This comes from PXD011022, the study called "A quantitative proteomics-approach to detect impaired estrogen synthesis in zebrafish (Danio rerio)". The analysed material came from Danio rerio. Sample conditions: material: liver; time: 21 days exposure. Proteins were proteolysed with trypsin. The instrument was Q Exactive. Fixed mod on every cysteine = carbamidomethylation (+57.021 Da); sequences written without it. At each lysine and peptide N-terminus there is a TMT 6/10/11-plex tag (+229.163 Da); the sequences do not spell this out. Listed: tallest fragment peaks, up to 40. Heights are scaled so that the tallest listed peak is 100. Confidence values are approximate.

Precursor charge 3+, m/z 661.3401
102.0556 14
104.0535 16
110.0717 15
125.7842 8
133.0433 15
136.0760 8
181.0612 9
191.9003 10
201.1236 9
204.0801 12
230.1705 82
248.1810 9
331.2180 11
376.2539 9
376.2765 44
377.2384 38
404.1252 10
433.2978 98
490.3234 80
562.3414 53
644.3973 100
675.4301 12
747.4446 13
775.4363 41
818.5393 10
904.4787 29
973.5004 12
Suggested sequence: FLPGMECAGDLEGK
Certainty: very high, 99%
Could also be: none
Modified residues: only the fixed ones
Theoretical neutral mass: 1981.0055 Da
Mass error: -3.5 ppm
Taxon: Danio rerio
Observed mass: 1980.998 Da
Identified fragments: 376.2765 is y1, 433.2978 is y2, 562.3414 is y3, 675.4301 is y4, 377.2384 is b1, 490.3234 is b2, 644.3973 is b4, 775.4363 is b5, 904.4787 is b6, 747.4446 is a5, 404.1252 is internal CAGD, 102.0556 is Imm-E, 104.0535 is Imm-M, 133.0433 is Imm-C(cam), 230.1705 is tag ion